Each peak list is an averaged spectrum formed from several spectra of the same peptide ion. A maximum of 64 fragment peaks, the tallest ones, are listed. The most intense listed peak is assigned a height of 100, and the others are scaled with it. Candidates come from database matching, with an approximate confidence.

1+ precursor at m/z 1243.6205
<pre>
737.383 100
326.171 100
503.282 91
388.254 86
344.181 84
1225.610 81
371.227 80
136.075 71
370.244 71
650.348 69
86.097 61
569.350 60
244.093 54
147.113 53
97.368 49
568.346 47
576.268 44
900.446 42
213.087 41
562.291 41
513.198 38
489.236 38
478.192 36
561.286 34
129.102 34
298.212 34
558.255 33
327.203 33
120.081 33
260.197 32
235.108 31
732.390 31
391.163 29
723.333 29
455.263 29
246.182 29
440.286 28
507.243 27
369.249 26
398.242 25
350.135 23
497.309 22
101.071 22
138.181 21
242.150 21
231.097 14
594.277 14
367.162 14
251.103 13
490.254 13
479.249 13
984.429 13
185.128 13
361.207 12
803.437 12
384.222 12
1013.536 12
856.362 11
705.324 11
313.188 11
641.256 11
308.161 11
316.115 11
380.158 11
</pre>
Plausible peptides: {"ETLYSFDQLK": 0.99}
Mods: none
Calculated monoisotopic mass: 1242.6132 Da
Intensity explained: 59%
Bond coverage: 8 of 9
Species: Escherichia coli
Order not shown by the fragments: E1-T2
Ion assignments:
<pre>
737.383 100 = y6+
326.171 100 = ?
503.282 91 = y4+
388.254 86 = y3+
344.181 84 = b3+
1225.610 81 = precursor-H2O+
371.227 80 = ?
136.075 71 = imm(Y)
370.244 71 = y3-H2O+
650.348 69 = y5+
86.097 61 = imm(L/I)
569.350 60 = ?
244.093 54 = int. DQ
147.113 53 = y1+
97.368 49 = ?
568.346 47 = ?
576.268 44 = b5-H2O+
900.446 42 = y7+
213.087 41 = ?
562.291 41 = ?
513.198 38 = int. YSFD
489.236 38 = ?
478.192 36 = int. SFDQ
561.286 34 = ?
129.102 34 = y1-H2O+
298.212 34 = ?
558.255 33 = ?
327.203 33 = ?
120.081 33 = imm(F)
260.197 32 = y2+
235.108 31 = int. SF
732.390 31 = ?
391.163 29 = int. FDQ
723.333 29 = b6-H2O+
455.263 29 = ?
246.182 29 = ?
440.286 28 = ?
507.243 27 = b4+
369.249 26 = ?
398.242 25 = ?
350.135 23 = int. SFD
497.309 22 = ?
101.071 22 = imm(Q)
138.181 21 = ?
242.150 21 = int. QL
231.097 14 = b2+
594.277 14 = b5+
367.162 14 = ?
251.103 13 = int. YS
490.254 13 = ?
479.249 13 = a4+
984.429 13 = b8+
185.128 13 = ?
361.207 12 = ?
803.437 12 = ?
384.222 12 = ?
1013.536 12 = y8+
856.362 11 = b7+
705.324 11 = ?
313.188 11 = ?
641.256 11 = ?
308.161 11 = ?
316.115 11 = ?
380.158 11 = ?
</pre>

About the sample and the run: The sample comes from Escherichia coli. Fragmentation method: HCD.